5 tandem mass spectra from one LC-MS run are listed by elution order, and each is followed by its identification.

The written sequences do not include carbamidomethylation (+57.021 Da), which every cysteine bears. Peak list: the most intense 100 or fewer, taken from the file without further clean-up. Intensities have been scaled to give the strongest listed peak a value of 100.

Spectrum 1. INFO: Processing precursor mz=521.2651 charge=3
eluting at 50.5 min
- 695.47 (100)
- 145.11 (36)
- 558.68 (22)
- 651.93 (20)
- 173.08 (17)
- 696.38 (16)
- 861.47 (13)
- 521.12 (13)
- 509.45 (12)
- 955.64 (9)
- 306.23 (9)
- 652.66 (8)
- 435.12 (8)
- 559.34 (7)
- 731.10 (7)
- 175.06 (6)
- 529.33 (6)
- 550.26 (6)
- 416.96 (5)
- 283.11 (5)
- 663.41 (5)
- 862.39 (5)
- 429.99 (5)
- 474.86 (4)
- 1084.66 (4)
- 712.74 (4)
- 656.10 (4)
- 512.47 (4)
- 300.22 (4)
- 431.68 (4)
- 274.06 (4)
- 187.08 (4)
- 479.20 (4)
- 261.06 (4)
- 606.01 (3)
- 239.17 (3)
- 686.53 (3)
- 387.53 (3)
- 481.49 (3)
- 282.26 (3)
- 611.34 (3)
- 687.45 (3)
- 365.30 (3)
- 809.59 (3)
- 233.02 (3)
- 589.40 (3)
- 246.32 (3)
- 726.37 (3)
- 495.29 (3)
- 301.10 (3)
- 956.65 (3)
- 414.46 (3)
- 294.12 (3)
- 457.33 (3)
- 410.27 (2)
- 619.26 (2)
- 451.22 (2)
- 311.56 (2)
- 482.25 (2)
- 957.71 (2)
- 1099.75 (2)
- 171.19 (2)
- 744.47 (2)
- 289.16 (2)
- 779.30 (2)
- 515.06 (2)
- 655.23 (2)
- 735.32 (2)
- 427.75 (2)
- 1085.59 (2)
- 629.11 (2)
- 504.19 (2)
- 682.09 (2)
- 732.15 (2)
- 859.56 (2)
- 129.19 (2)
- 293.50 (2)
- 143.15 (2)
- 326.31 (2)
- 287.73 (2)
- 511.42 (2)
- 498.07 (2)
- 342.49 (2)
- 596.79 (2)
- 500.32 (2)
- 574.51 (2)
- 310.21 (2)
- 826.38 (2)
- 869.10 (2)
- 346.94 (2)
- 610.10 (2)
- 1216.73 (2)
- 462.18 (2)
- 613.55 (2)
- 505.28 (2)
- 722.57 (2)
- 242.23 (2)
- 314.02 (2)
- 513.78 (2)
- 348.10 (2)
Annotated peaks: 175.06 -> y1+ | 306.23 -> y2+ | 550.26 -> y4+ | 663.41 -> y5+ | 861.47 -> y7+ | 509.45 -> y8++ | 558.68 -> y9++ | 651.93 -> y10++ | 695.47 -> y11++ | 173.08 -> b2+ | 289.16 -> y2-NH3+ | 145.11 -> a2+ | 862.39 -> y7+ M+1
Peptide matches:
1. TASWVRPTLDEMR 99%
Formula: C67H108N20O21S
Theoretical neutral mass: 1560.7719 Da
Share of listed intensity explained: 48%
Bond coverage: 9 of 12
Observed mass: 1560.773 Da

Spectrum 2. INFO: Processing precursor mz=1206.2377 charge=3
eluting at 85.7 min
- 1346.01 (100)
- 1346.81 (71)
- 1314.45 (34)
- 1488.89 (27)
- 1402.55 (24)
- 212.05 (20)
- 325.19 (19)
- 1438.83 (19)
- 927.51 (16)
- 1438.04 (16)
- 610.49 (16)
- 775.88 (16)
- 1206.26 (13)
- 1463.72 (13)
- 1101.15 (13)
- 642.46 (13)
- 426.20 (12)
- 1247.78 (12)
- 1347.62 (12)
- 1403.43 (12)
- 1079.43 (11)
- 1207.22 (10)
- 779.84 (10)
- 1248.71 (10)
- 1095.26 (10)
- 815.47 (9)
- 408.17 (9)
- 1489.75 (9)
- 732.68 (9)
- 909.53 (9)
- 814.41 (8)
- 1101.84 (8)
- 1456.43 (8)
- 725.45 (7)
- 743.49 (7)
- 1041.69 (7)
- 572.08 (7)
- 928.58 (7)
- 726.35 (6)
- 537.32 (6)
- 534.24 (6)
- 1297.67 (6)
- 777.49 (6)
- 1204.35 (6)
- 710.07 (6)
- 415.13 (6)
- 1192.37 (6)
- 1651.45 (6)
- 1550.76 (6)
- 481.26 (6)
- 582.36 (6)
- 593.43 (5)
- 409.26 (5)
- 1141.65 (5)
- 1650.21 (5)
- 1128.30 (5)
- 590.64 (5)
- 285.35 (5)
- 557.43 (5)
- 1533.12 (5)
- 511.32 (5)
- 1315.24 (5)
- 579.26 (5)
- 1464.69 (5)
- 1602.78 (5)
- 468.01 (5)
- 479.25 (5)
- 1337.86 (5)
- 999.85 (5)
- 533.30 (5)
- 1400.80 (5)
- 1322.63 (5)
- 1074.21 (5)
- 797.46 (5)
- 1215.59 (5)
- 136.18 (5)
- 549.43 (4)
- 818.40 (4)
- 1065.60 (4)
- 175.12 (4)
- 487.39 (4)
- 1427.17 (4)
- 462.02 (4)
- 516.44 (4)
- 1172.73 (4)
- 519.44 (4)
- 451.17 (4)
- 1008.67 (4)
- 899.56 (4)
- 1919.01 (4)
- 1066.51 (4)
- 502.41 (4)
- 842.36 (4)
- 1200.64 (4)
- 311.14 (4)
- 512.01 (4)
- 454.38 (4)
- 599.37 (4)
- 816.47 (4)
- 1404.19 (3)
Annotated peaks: 175.12 -> y1+ | 1008.67 -> y8+ | 1065.60 -> y9+ | 533.30 -> y9++ | 1463.72 -> y13+ | 732.68 -> y13++ | 1550.76 -> y14+ | 775.88 -> y14++ | 1079.43 -> y20++ | 1247.78 -> y23++ | 1346.01 -> y25++ | 1402.55 -> y26++ | 1438.04 -> y27++ | 415.13 -> b4+ | 642.46 -> b6+ | 743.49 -> b7+ | 814.41 -> b8+ | 927.51 -> b9+ | 1297.67 -> b13+ | 511.32 -> b5-H2O+ | 725.45 -> b7-H2O+ | 909.53 -> b9-H2O+ | 136.18 -> imm. Y | 928.58 -> b9+ M+1 | 1464.69 -> y13+ M+1
Peptide matches:
1. MGEPNLTALPVSSYSATFTVSPEGDGSKVEWM[+15.9949]GR 90%
Formula: C157H242N40O54S2
Theoretical neutral mass: 3615.6861 Da
Share of listed intensity explained: 34%
Bond coverage: 13 of 33
Observed mass: 3615.691 Da

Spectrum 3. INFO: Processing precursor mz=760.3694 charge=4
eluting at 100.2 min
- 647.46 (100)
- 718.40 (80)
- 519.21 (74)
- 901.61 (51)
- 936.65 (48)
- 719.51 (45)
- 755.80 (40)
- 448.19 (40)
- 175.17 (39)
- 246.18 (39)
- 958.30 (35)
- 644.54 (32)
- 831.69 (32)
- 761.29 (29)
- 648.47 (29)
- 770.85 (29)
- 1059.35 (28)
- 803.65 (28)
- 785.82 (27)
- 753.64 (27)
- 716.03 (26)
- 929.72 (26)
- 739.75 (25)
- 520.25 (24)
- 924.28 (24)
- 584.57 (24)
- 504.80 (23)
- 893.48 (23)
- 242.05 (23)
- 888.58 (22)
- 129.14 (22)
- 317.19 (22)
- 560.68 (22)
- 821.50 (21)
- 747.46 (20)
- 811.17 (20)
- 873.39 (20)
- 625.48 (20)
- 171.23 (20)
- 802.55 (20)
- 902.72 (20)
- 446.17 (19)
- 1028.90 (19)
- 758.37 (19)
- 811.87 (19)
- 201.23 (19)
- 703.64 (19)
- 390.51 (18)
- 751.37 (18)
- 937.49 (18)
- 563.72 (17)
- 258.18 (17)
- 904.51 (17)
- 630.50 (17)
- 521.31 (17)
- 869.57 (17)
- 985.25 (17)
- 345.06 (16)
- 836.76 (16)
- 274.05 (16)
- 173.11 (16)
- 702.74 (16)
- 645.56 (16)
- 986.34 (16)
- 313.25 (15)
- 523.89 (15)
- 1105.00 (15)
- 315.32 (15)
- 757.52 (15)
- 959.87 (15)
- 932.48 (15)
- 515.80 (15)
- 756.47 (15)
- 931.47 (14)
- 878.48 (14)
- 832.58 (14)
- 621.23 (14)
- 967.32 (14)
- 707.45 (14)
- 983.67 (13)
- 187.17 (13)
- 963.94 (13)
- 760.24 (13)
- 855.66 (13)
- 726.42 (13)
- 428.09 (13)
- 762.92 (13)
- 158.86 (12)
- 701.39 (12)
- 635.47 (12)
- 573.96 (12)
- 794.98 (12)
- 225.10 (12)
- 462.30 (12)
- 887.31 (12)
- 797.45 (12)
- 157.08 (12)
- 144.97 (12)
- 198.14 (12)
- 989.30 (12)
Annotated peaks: 175.17 -> y1+ | 246.18 -> y2+ | 317.19 -> y3+ | 448.19 -> y4+ | 519.21 -> y5+ | 647.46 -> y6+ | 718.40 -> y7+ | 831.69 -> y8+ | 173.11 -> b2+ | 446.17 -> b5+ | 803.65 -> b16++ | 967.32 -> b19++ | 901.61 -> b18-H2O++ | 958.30 -> b19-H2O++ | 520.25 -> y5+ M+1 | 648.47 -> y6+ M+1 | 719.51 -> y7+ M+1 | 832.58 -> y8+ M+1
Peptide matches:
1. ATSADPSGNLSFEKEALTLDCLAQAMAAR 99%
Formula: C127H208N36O46S2
Theoretical neutral mass: 3037.4485 Da
Share of listed intensity explained: 32%
Bond coverage: 12 of 28
Observed mass: 3037.448 Da

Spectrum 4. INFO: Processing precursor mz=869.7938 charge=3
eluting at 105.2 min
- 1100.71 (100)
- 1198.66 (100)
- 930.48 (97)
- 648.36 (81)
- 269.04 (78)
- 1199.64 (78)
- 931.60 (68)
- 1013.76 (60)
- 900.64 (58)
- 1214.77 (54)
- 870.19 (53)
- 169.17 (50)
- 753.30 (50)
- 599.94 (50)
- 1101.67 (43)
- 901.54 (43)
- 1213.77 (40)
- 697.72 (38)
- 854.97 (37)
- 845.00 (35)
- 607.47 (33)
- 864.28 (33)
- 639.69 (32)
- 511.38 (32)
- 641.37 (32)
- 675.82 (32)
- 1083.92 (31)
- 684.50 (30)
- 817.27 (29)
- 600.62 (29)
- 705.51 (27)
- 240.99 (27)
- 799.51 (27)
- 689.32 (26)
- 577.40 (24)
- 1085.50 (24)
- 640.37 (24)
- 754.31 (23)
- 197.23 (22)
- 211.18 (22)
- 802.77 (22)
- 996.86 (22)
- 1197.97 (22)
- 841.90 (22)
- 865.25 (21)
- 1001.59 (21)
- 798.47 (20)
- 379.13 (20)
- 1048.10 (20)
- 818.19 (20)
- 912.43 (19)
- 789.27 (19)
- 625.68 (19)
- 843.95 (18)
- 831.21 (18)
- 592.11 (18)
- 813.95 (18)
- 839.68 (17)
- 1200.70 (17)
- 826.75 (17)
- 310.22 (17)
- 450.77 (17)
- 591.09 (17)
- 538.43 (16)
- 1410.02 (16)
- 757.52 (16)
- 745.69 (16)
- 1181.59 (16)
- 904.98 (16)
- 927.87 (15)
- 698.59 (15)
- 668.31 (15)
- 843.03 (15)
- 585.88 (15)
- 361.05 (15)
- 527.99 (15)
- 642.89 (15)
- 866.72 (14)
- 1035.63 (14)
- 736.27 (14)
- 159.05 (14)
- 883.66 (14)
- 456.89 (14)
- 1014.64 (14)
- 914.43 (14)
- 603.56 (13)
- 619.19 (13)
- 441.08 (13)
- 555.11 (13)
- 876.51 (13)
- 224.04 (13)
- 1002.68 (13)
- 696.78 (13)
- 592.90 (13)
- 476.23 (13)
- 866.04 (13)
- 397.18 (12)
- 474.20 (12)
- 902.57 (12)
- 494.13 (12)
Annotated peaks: 511.38 -> y4+ | 640.37 -> y5+ | 900.64 -> y7+ | 1013.76 -> y8+ | 1100.71 -> y9+ | 1213.77 -> y10+ | 607.47 -> y10++ | 1410.02 -> y12+ | 705.51 -> y12++ | 839.68 -> y15++ | 904.98 -> y16++ | 675.82 -> y18+++ | 211.18 -> b2+ | 684.50 -> b7+ | 799.51 -> b8+ | 930.48 -> b9+ | 1198.66 -> b12+ | 599.94 -> b12++ | 648.36 -> b13++ | 697.72 -> b14++ | 931.60 -> b9+ M+1 | 1014.64 -> y8+ M+1 | 1101.67 -> y9+ M+1 | 1199.64 -> b12+ M+1
Peptide matches:
1. LPAGPFTDMPGNPVLSLFLENHLK 99%
Formula: C121H187N29O33S
Theoretical neutral mass: 2606.3567 Da
Share of listed intensity explained: 40%
Bond coverage: 13 of 23
Observed mass: 2606.360 Da

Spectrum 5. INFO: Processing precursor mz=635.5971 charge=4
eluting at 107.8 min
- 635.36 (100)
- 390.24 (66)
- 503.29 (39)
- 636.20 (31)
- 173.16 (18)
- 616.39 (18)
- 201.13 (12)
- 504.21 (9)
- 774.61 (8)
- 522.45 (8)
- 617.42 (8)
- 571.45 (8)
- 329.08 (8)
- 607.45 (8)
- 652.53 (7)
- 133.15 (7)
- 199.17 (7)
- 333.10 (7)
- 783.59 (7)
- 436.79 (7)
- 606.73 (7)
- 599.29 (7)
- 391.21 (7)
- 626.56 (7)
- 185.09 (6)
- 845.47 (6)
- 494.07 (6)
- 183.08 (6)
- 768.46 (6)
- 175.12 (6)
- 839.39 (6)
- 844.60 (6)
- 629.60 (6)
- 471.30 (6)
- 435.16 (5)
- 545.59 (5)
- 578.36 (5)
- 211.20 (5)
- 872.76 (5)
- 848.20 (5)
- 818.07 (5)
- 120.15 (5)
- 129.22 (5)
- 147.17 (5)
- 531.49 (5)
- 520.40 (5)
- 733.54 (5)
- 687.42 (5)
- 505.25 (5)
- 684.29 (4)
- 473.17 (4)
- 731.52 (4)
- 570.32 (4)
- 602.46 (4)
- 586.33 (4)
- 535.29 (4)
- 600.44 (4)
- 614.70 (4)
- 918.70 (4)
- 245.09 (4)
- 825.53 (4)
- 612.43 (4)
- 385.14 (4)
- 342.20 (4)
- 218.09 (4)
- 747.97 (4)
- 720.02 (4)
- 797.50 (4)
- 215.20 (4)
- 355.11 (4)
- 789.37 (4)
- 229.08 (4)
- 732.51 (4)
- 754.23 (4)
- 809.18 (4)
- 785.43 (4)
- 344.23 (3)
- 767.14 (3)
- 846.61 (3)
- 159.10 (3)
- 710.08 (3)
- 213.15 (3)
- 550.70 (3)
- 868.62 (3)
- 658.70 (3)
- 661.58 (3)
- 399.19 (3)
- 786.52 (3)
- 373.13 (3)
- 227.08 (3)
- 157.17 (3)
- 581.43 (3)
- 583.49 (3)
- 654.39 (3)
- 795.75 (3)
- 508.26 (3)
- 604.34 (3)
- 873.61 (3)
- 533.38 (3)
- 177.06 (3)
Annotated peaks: 175.12 -> y1+ | 333.10 -> y3+ | 390.24 -> y4+ | 503.29 -> y5+ | 616.39 -> y6+ | 687.42 -> y7+ | 845.47 -> y9+ | 844.60 -> y16++ | 201.13 -> b2+ | 329.08 -> b3+ | 652.53 -> b6+ | 783.59 -> b14++ | 599.29 -> y6-NH3+ | 183.08 -> b2-H2O+ | 173.16 -> a2+ | 774.61 -> y8+ or b14-H2O++ | 391.21 -> y4+ M+1 | 504.21 -> y5+ M+1 | 617.42 -> y6+ M+1 | 846.61 -> y9+ M+1
Peptide matches:
1. TVQPLIAEIDKEVEEASAILGASR 99%
Formula: C110H187N29O39
Theoretical neutral mass: 2538.3541 Da
Share of listed intensity explained: 35%
Bond coverage: 12 of 23
Protein match: Sulfate transport system permease protein CysT (cysT, A0A1S1P1Z3)
Observed mass: 2538.359 Da

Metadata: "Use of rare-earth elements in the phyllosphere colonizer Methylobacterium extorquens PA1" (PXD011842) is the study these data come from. Derived from Methylorubrum extorquens PA1. Conditions of this sample: strain: PA1; material: bacterial cells. Proteolytic enzyme: trypsin. Instrument: Orbitrap Fusion, HCD. Low-resolution MS/MS; allow 0.5 m/z on fragment masses.